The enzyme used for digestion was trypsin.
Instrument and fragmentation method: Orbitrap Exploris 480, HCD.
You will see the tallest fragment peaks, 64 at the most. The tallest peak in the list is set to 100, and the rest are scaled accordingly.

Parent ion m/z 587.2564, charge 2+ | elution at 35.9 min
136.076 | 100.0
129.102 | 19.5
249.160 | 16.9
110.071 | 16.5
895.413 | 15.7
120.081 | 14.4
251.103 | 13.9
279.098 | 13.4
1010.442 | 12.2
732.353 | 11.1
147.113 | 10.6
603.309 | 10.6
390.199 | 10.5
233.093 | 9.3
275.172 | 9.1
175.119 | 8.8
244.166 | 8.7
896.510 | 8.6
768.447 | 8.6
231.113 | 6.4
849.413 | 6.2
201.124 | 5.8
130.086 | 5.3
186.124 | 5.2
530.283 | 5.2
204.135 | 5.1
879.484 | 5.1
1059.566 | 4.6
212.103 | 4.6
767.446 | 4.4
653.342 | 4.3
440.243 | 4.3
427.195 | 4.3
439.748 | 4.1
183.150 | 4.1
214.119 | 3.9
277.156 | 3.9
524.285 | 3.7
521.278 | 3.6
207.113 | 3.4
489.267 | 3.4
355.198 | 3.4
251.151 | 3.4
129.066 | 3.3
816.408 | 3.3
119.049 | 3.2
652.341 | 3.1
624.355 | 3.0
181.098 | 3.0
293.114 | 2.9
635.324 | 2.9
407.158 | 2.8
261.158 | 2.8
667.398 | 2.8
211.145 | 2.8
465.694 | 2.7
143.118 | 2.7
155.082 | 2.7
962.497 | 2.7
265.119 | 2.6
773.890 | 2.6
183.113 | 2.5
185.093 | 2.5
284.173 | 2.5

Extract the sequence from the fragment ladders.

Precursor (2+) at m/z 587.2564: neutral mass 1172.498 Da.

In the y series, reading runs from the C-terminus and begins at water plus a proton (19.018):
y1 147.113: +128.095 = K
y2 204.135: +57.022 = G
y3 275.172: +71.037 = A
y4 390.199: +115.027 = D
y5 489.267: +99.068 = V
y6 603.309: +114.042 = N
y7 732.353: +129.044 = E
y8 895.413: +163.060 = Y
y9 1010.442: +115.029 = D
Last y -> MH+ (whole peptide): 163.06 = Y

Match: YDYENVDAGK, calculated mass 1172.499 Da.

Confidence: 99%
Peak labels:
AG internal	129.066
y1-H2O	129.102
y1-NH3	130.086
Y immonium	136.076
y1	147.113
y2-H2O	186.124
y2	204.135
NV internal	214.119
a2	251.103
YE-CO internal	265.119
y3	275.172
b2	279.098
YE internal	293.114
y4	390.199
YEN internal	407.158
y5	489.267
y6	603.309
y7	732.353
y8	895.413
y9	1010.442